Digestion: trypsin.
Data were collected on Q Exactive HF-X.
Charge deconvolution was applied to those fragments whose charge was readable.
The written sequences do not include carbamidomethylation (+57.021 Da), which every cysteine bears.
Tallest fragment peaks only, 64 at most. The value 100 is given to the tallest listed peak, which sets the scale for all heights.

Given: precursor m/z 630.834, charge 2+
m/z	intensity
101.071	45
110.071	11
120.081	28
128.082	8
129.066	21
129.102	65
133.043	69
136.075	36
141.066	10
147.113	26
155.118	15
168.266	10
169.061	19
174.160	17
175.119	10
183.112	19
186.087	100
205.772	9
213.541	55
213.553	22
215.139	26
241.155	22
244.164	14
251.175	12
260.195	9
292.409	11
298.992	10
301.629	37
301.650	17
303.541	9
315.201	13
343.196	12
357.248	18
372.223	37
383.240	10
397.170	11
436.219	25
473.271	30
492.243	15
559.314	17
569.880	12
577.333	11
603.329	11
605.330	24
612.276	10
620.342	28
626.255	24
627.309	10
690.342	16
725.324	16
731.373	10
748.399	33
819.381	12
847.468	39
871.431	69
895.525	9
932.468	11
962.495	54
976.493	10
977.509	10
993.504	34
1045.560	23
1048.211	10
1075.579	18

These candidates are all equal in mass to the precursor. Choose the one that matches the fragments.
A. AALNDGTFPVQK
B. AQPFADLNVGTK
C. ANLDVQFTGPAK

Answer C: ANLDVQFTGPAK. Matched fragment ions of the b and y series: 1 for A, 1 for B and 10 for C.

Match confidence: high, 99%
What each peak is: y1 147.113, y3 315.201, y4 372.223, y5 473.271, y6 620.342, y7 748.399, y8 847.468, y9 962.495, y10 1075.579, b2 186.087, y1-18 129.102, y7-17 731.373, b2-17 169.061, b4-17 397.170, b8-18 871.431, Q immonium 101.071, F immonium 120.081